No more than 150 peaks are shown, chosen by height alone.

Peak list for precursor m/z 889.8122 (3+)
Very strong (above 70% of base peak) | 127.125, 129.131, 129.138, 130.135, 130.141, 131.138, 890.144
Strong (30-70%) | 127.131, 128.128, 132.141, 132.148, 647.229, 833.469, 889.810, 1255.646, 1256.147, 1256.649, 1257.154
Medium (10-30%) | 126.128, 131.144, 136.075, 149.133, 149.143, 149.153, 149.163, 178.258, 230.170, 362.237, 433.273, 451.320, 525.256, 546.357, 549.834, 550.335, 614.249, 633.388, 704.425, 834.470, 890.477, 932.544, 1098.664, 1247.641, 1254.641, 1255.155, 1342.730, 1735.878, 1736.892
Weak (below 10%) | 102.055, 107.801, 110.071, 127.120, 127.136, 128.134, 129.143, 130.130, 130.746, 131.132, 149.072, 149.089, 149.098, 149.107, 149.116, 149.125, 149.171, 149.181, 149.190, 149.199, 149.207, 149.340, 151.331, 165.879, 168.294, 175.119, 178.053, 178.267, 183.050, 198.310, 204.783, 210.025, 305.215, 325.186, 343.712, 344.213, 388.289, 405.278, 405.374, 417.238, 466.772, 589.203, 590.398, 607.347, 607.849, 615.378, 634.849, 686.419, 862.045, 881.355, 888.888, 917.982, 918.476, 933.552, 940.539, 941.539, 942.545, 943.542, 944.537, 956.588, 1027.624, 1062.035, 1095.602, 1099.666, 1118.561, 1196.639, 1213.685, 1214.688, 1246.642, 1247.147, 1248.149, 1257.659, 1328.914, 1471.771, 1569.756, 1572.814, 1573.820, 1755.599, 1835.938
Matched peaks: 102.06: imm(E), 126.13: tag reporter, 127.12: tag reporter, 127.13: tag reporter, 127.13: tag reporter, 127.14: tag reporter, 128.13: tag reporter, 128.13: tag reporter, 129.13: tag reporter, 129.14: tag reporter, 129.14: tag reporter, 130.13: tag reporter, 130.14: tag reporter, 130.14: tag reporter, 131.13: tag reporter, 131.14: tag reporter, 131.14: tag reporter, 132.14: tag reporter, 132.15: tag reporter, 136.08: imm(Y), 305.22: tag ion, 362.24: b1, 405.28: a2, 433.27: b2, 451.32: y1, 546.36: b3, 549.83: y7 2+, 550.34: y7 2+ iso1, 590.40: y2-NH3, 607.35: y8 2+, 607.85: y8 2+ iso1, 615.38: b4-H2O, 633.39: b4, 686.42: b5-H2O, 704.43: b5, 833.47: b6, 834.47: b6 iso1, 889.81: prec 3+, 890.14: prec 3+ iso1, 890.48: prec 3+ iso2, 917.98: y13 2+, 918.48: y13 2+ iso1, 932.54: b7, 933.55: b7 iso1, 956.59: y5, 1027.62: y6, 1095.60: b8, 1098.66: y7, 1099.67: y7 iso1, 1196.64: b9, 1213.69: y8, 1214.69: y8 iso1, 1342.73: y9, 1471.77: y10, 1569.76: b12, 1572.81: y11, 1573.82: y11 iso1, 1735.88: y12, 1736.89: y12 iso1
Best hit: (tmtpro)-GAISAEVYTEEDAASYVRK(tmtpro) 99%
PTMs: a TMTpro tag on the N-terminus and a TMTpro tag on K19; Calculated mass: 2666.4049 Da; Precursor mass error: +3.7 ppm; Matched intensity: 68%; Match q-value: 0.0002; Protein match: cAMP-dependent protein kinase type I-alpha regulatory subunit (Prkar1a, Q9DBC7); Residues: 98-116; Taxon: Mus musculus; Neutral mass: 2666.415 Da; Stretches of unproven order: S15-R18

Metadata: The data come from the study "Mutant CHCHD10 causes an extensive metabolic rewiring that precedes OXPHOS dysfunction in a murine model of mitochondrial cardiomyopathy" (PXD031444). Sampled organism(s): Mus musculus. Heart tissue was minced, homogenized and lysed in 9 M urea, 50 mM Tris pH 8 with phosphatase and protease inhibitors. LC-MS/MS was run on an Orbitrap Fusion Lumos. Sample conditions: material: heart. Cleavage enzyme: trypsin. MS2 spectra: HCD, acquired on Orbitrap Fusion Lumos.